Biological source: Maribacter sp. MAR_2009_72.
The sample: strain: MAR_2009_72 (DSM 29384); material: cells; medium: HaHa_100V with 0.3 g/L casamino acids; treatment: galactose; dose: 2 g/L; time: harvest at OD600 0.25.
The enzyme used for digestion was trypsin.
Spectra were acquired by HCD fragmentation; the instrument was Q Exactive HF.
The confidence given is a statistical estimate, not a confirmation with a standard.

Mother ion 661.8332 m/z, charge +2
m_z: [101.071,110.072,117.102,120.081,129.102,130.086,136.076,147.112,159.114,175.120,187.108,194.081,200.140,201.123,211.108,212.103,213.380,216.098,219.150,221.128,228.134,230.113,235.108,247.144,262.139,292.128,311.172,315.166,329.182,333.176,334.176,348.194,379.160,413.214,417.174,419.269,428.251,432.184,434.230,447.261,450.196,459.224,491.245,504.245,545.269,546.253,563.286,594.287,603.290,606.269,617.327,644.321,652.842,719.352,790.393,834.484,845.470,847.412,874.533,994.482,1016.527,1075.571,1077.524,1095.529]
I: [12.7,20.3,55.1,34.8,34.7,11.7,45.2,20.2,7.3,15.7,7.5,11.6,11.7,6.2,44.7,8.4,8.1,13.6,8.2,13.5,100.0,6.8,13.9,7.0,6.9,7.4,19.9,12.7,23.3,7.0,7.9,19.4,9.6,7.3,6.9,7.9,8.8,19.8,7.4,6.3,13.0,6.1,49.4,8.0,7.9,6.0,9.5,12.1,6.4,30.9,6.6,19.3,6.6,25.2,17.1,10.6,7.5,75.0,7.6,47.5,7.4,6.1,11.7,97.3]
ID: VQTFGALDGTADK
Confidence: 99%
Matched intensity: 61%
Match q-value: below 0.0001
Observed mass: 1321.652 Da
Peak assignments:
m/z 101.071: Imm-Q
m/z 120.081: Imm-F
m/z 129.102: y1-H2O
m/z 130.086: y1-NH3
m/z 147.112: y1
m/z 200.140: a2
m/z 211.108: b2-NH3
m/z 212.103: internal QT-H2O
m/z 228.134: b2
m/z 230.113: internal QT
m/z 262.139: y2
m/z 311.172: b3-H2O
m/z 315.166: y3-H2O
m/z 329.182: b3
m/z 333.176: y3
m/z 459.224: b4-NH3
m/z 491.245: y5
m/z 603.290: y12-H2O 2+
m/z 606.269: y6
m/z 719.352: y7
m/z 790.393: y8
m/z 847.412: y9
m/z 994.482: y10
m/z 1077.524: y11-H2O
m/z 1095.529: y11